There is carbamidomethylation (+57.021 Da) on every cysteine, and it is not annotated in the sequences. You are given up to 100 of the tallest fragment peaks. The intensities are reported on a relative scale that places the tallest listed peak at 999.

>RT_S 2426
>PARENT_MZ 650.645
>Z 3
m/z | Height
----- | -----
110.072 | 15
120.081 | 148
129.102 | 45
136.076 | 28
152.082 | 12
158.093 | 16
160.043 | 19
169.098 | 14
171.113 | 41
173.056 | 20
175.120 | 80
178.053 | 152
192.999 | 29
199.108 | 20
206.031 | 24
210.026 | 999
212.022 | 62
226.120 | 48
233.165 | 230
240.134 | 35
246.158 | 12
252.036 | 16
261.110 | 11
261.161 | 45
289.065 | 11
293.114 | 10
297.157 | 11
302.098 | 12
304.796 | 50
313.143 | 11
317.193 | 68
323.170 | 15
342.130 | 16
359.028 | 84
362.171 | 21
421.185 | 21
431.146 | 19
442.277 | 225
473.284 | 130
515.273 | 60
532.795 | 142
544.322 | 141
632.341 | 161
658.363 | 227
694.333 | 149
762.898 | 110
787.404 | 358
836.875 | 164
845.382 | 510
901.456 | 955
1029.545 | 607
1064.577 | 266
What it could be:
1. FLGDEETEKNENAGVAAR - 99%
Modified residues: none
Formula: C81H128N24O32
Theoretical neutral mass: 1948.9126 Da
Explained intensity: 57%
Backbone bonds with an ion: 10 of 17
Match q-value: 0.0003
Protein's organism: Chlamydomonas reinhardtii
Order taken from the database: F1-L2, G3-E8, G14-V15
Annotation:
* 901.456 = y9
* 1029.545 = y10
* 845.382 = y16 2+
* 787.404 = y8
* 233.165 = a2
* 658.363 = y7
* 836.875 = y16-NH3 2+
* 120.081 = immonium F
* 544.322 = y6
* 473.284 = y5
* 175.120 = y1
* 317.193 = y3
* 515.273 = y10 2+
* 261.161 = b2
* 171.113 = internal LG
* 173.056 = internal GD
* 158.093 = y1-NH3
* 302.098 = internal GDE
* 246.158 = y2

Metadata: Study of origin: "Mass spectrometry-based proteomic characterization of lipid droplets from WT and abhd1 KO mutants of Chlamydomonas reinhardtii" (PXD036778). The origin of the sample is Chlamydomonas reinhardtii. The sample: material: isolated lipid droplets; treatment: nitrogen starvation; genotype: abhd1-1 knockout. The digestion used trypsin. Tandem mass spectra were obtained on Q Exactive HF.